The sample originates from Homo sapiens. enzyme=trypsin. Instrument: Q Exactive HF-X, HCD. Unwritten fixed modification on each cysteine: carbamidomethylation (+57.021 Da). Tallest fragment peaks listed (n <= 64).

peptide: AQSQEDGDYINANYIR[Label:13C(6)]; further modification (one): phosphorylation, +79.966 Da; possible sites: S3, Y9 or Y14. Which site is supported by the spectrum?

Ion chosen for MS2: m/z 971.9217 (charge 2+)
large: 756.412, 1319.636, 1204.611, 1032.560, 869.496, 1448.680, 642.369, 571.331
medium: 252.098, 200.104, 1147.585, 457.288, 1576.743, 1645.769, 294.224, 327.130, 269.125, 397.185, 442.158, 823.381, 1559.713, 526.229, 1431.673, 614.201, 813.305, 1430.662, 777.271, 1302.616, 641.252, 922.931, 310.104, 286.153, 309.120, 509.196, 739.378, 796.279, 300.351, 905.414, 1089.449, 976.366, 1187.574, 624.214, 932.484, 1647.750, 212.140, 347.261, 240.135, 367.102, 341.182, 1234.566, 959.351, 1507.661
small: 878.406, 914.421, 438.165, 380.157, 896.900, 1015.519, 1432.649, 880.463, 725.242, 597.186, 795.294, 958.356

Take y8 at 1032.560, y10 at 1204.611 and y11 at 1319.636: this evidence fits S3 and not Y9. Evidence: y6 at 756.412, y10 at 1204.611 and y11 at 1319.636. Fits S3. Does not fit Y14. The site of modification is S3; the peptide is AQS[Phospho]QEDGDYINANYIR[Label:13C(6)].

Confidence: 99%
Matched peaks: b2 200.104, b3-H3PO4 269.125, y2 294.224, b3 367.102, b4-H3PO4 397.185, y3 457.288, b5-H3PO4 526.229, y4 571.331, b6-H3PO4 641.252, y5 642.369, y6-NH3 739.378, y6 756.412, b8-H3PO4 813.305, y14-H3PO4^2+ 823.381, y7 869.496, p-H3PO4^2+ 922.931, b9-H3PO4 976.366, y8 1032.560, b10-H3PO4 1089.449, y9 1147.585, y10-NH3 1187.574, y10 1204.611, y11-NH3 1302.616, y11 1319.636, y12-H2O 1430.662, y12-H2O isotope 1431.673, y12 1448.680, y13-NH3 1559.713, y13 1576.743, y14-H3PO4 1645.769